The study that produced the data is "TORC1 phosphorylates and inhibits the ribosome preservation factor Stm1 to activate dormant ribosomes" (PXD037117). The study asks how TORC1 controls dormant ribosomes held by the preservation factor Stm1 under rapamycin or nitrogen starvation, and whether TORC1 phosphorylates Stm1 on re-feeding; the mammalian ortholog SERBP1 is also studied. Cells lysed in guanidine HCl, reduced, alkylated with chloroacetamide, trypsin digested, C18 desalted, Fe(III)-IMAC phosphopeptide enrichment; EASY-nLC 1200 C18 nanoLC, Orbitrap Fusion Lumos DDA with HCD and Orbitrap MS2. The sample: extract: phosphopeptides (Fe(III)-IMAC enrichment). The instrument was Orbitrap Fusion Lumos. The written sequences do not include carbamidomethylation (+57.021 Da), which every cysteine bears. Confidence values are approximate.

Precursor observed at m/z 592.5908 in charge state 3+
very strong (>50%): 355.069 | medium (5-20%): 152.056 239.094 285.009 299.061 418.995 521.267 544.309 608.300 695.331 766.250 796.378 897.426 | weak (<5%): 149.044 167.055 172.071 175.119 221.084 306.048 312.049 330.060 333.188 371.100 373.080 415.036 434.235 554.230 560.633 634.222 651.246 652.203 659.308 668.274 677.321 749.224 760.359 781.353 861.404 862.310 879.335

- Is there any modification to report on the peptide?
  Yes, this peptide has phosphorylation on S4.

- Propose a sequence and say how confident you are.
  - GNNS[+79.9663]AQNLTTSSSTASR (prob. 99%)

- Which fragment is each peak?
  m/z 172.071: b2
m/z 175.119: y1
m/z 333.188: y3
m/z 434.235: y4
m/z 521.267: y5
m/z 554.230: b6-H3PO4
m/z 608.300: y6
m/z 652.203: b6
m/z 668.274: b7-H3PO4
m/z 677.321: y7-H2O
m/z 695.331: y7
m/z 749.224: b7-NH3
m/z 766.250: b7
m/z 781.353: b8-H3PO4
m/z 796.378: y8
m/z 862.310: b8-NH3
m/z 879.335: b8
m/z 897.426: y9